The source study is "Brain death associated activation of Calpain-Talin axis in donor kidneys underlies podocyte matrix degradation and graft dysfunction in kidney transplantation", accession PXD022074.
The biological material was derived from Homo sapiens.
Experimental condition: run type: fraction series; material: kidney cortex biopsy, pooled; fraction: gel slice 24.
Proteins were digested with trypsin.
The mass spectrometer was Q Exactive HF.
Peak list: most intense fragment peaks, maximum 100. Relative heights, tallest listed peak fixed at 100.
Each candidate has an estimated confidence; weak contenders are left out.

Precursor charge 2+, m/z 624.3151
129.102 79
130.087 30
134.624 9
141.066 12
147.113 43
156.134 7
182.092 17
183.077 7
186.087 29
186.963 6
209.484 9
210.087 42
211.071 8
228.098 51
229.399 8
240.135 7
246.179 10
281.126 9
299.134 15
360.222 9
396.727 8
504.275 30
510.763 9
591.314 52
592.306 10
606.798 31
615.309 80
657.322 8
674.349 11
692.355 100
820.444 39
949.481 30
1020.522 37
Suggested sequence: (ac)-ANAEKTSGSNVK
Confidence in the match: 0.75
Precursor neutral mass: 1246.616 Da
Identified fragments:
- y7, 692.355
- prec-H2O 2+, 615.309
- y1-H2O, 129.102
- y6, 591.314
- b2, 228.098
- y1, 147.113
- b2-H2O, 210.087
- y8, 820.444
- y10, 1020.522
- y9, 949.481
- y1-NH3, 130.087
- y5, 504.275
- internal-NA, 186.087
- b3, 299.134
- y7-H2O, 674.349
- y2, 246.179
- y10 2+, 510.763
- y3, 360.222
- b3-H2O, 281.126
- b6, 657.322
- b2-NH3, 211.071